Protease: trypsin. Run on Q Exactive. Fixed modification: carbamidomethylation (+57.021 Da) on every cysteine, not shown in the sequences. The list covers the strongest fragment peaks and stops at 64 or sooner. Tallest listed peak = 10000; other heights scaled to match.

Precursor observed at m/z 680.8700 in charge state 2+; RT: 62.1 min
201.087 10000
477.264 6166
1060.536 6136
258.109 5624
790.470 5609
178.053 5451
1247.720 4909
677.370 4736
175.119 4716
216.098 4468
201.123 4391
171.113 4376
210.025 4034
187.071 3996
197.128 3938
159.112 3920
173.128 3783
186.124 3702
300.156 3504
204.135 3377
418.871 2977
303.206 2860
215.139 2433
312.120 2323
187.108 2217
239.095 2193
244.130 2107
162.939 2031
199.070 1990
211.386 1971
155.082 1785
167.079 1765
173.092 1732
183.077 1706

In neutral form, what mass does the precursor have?
In daltons, 1359.725, from (m/z − 1.00728) × 2.

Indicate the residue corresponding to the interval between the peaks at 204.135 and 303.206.
Taking the difference yields 99.071, in agreement with valine (V), residue mass 99.068.

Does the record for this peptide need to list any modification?
Nope.

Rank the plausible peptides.
IGEAEAISISSVGK
Conf.: firm
Alternative assignments: none

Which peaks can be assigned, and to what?
b2 171.113; y2-H2O 186.124; y2-NH3 187.108; y2 204.135; internal SVG 244.130; internal GEA 258.109; b3 300.156; y3 303.206; y5 477.264; y8 790.470